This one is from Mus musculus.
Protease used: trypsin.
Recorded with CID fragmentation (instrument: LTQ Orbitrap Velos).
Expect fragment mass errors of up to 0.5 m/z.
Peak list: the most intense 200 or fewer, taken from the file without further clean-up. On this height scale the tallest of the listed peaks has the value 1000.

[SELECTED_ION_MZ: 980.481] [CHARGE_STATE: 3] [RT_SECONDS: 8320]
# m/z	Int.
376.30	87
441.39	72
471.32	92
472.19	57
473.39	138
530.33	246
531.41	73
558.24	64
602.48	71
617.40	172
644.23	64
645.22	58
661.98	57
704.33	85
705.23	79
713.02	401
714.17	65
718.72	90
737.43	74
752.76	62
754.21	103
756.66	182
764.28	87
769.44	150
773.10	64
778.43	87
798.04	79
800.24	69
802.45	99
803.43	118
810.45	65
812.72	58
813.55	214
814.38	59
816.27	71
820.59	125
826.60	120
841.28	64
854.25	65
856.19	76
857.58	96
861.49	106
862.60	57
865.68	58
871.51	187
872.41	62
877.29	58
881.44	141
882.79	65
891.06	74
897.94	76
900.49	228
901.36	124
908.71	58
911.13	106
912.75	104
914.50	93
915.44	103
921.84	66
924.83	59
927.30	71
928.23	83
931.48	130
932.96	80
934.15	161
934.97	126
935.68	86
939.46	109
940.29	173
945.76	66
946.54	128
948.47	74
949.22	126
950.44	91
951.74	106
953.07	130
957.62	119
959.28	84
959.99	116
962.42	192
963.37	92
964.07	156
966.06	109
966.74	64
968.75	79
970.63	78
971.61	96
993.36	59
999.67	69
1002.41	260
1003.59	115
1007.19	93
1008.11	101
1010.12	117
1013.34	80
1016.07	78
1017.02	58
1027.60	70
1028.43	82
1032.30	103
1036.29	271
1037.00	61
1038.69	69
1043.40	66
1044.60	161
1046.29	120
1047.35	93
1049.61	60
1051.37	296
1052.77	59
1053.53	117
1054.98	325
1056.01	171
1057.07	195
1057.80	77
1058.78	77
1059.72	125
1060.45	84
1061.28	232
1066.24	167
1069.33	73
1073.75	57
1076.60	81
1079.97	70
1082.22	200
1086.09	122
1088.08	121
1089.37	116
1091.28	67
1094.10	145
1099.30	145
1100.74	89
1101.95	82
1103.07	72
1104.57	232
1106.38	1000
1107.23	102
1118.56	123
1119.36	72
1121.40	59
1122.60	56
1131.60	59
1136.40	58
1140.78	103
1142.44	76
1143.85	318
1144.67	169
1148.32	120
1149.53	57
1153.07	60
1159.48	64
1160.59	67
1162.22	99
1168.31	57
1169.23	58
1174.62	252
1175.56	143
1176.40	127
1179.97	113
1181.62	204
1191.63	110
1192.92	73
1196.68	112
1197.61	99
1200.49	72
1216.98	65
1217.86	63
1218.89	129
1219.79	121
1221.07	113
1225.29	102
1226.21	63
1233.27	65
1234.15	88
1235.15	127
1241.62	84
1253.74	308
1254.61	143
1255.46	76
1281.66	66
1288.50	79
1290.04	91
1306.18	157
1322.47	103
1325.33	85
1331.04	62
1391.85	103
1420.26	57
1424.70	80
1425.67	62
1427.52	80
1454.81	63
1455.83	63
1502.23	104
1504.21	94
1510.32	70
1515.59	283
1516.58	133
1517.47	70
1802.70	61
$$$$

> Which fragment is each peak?
mz,ion
376.30,y1
473.39,y2
530.33,y3
531.41,y3 isotope
558.24,b4
617.40,y4
713.02,y11^2
769.44,y12^2
803.43,y6
826.60,y13^2
959.28,b8
1043.40,b9-NH3
1051.37,y8
1054.98,y17^2
1060.45,b9
1104.57,y18^2
1148.32,y19^2
1162.22,b20^2
1191.63,y20^2
1234.15,b22^2
1235.15,y21^2
1288.50,b11
1424.70,y11
1425.67,y11 isotope
1515.59,b13
1516.58,b13 isotope

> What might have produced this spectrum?
C(nem)ELSSSVQTDINLPYLTM(ox)DASGPK(tmt)
Conf.: high, 85%
Could also be: C(nem)ELSSSVQTDINLP(ox)YLTMDASGPK(tmt) (very low, 10%)
Too few site-determining ions to place the modification firmly.

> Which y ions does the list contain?
y1, y2, y3, y4, y6, y8, y11, y12, y13, y17, y18, y19, y20 and y21.

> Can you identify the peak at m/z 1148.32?
m/z 1148.32 is labelled y19^2, which refers to the last 19 residues (SVQTDINLPYLTMDASGPK), charge 2+.

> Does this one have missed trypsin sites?
There are none.